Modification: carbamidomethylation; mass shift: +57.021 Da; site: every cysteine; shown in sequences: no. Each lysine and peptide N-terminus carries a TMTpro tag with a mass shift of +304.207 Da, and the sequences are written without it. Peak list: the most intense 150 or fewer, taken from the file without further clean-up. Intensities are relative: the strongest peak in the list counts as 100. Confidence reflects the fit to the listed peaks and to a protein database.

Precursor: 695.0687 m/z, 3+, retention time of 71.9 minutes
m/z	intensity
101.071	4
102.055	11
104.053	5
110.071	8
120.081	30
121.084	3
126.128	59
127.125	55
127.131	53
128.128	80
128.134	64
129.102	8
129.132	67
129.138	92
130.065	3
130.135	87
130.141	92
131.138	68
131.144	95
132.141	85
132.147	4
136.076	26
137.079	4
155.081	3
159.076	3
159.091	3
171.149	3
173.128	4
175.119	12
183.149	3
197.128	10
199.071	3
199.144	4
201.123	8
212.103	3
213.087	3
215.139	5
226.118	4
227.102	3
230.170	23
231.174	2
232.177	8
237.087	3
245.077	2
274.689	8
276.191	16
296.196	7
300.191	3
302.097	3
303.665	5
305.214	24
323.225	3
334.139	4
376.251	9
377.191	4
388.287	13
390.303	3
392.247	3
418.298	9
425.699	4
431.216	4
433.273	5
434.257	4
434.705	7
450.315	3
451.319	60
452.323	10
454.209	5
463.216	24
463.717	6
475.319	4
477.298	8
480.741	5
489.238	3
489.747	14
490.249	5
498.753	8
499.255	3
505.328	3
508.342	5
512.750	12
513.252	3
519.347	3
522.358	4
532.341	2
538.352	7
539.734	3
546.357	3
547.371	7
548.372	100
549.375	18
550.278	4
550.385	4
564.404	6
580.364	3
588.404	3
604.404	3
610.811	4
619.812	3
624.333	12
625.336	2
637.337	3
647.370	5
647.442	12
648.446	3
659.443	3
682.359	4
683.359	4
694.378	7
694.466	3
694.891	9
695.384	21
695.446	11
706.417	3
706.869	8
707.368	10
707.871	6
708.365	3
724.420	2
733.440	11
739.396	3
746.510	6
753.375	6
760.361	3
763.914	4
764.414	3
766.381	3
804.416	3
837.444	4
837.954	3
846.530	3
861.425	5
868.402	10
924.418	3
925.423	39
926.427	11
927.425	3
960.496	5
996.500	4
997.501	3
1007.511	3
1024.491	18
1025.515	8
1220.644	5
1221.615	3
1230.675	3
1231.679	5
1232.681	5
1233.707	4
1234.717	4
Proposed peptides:
- ATM[Oxidation]EN[Deamidated]GVLTVVVPK [near certain]
Formula: C80[13C]14H161N17[15N]4O28S; Theoretical neutral mass: 2082.1892 Da; Mass error: -2.4 ppm; Intensity explained: 67%; Neutral mass: 2082.184 Da; Residues whose order the peaks leave open: L8-V10
Fragment ions: 102.055 [immonium E], 104.053 [immonium M], 126.128 [reporter], 127.125 [reporter], 127.131 [reporter], 128.128 [reporter], 128.134 [reporter], 129.132 [reporter], 129.138 [reporter], 130.135 [reporter], 130.141 [reporter], 131.138 [reporter], 131.144 [reporter], 132.141 [reporter], 132.147 [reporter], 274.689 [y2(2+)], 296.196 [VVP internal], 300.191 [TVV internal], 302.097 [EN[Deamidated]G internal], 305.214 [intact tag], 376.251 [b1], 451.319 [y1], 452.323 [y1 M+1], 477.298 [b2], 548.372 [y2], 549.375 [y2 M+1], 624.333 [b3], 625.336 [b3 M+1], 647.442 [y3], 648.446 [y3 M+1], 746.510 [y4], 753.375 [b4], 861.425 [b6-CH4SO], 868.402 [b5], 925.423 [b6], 926.427 [b6 M+1], 927.425 [b6 M+2], 960.496 [b7-CH4SO], 996.500 [a7], 997.501 [a7 M+1], 1024.491 [b7]

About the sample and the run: Species of origin: Arabidopsis thaliana. The sample: material: seedlings; medium: MS solid medium. The digestion used trypsin. Measured on Q Exactive HF (HCD).